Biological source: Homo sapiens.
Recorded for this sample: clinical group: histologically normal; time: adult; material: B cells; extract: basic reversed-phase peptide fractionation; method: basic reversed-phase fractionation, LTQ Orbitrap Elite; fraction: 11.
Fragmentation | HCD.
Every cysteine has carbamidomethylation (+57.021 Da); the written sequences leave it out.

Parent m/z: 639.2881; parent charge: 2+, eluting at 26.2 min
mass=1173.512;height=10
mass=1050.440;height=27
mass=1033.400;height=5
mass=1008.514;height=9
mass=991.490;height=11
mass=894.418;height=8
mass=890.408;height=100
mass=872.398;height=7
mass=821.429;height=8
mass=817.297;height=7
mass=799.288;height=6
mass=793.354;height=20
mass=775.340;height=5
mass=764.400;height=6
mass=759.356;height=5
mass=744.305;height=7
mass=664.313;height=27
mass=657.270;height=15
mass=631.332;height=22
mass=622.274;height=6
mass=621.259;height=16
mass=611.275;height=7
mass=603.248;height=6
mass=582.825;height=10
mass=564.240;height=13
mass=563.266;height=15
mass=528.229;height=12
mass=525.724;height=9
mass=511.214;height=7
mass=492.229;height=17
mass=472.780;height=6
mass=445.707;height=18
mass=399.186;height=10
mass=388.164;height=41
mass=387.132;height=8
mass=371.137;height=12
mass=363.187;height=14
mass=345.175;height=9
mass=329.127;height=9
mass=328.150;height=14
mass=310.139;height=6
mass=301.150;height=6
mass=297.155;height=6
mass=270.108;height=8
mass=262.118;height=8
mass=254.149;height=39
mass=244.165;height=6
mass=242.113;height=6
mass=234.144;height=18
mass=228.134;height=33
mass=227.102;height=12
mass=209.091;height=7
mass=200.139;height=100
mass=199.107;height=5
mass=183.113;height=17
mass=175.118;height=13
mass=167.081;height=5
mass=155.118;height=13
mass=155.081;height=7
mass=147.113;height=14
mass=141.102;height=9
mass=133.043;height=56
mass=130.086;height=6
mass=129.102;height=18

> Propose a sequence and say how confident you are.
NLCPETAEESK
ID confidence: 99%

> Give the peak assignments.
129.102 (y1-H2O) | 130.086 (y1-NH3) | 133.043 (imm. C(cam)) | 147.113 (y1) | 199.107 (internal PE-CO) | 200.139 (a2) | 209.091 (internal PE-H2O) | 227.102 (internal PE) | 228.134 (b2) | 234.144 (y2) | 310.139 (internal PET-H2O) | 328.150 (internal PET) | 345.175 (y3-H2O) | 363.187 (y3) | 371.137 (b3-NH3) | 387.132 (internal CPE) | 388.164 (b3) | 399.186 (internal PETA) | 445.707 (y8 2+) | 492.229 (y4) | 525.724 (y9 2+) | 528.229 (internal PETAE) | 563.266 (y5) | 657.270 (internal PETAEE) | 664.313 (y6) | 775.340 (y7-H2O) | 793.354 (y7) | 872.398 (y8-H2O) | 890.408 (y8) | 1050.440 (y9)

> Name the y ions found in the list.
y1, y2, y3, y4, y5, y6, y7, y8 and y9.